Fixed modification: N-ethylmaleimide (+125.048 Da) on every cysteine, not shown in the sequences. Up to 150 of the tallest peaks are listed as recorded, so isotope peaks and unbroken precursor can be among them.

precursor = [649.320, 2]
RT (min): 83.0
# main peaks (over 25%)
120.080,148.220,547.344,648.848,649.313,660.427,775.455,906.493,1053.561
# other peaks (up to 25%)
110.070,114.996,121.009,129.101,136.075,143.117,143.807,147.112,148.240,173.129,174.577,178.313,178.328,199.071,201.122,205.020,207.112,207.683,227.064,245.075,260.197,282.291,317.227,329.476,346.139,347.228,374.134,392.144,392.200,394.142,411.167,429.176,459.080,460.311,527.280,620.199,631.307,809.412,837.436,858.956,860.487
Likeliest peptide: EDFMDISLSLK
Estimated probability: 99%
PTMs: none
Calculated monoisotopic mass: 1296.6272 Da
Bond coverage: 9 of 10
Assigned peaks: {"775.455": "y7+", "906.493": "y8+", "120.080": "imm F", "547.344": "y5+", "1053.561": "y9+", "660.427": "y6+", "245.075": "b2+", "374.134": "b3-H2O+", "347.228": "y3+", "392.144": "b3+", "620.199": "b5-H2O+", "201.122": "int(IS)", "147.112": "y1+", "394.142": "int(DFM)", "227.064": "b2-H2O+", "129.101": "y1-H2O+", "260.197": "y2+", "527.280": "y9++", "460.311": "y4+", "173.129": "int(IS-CO)"}

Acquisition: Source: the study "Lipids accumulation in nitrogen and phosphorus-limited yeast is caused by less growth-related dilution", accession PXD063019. Species in the dataset: Yarrowia lipolytica and Rhodotorula toruloides. Sample details: strain: IFO0880; material: cells; method: label-free data-dependent acquisition, Orbitrap Fusion Lumos. Proteins were digested with trypsin. Peptides were fragmented with HCD.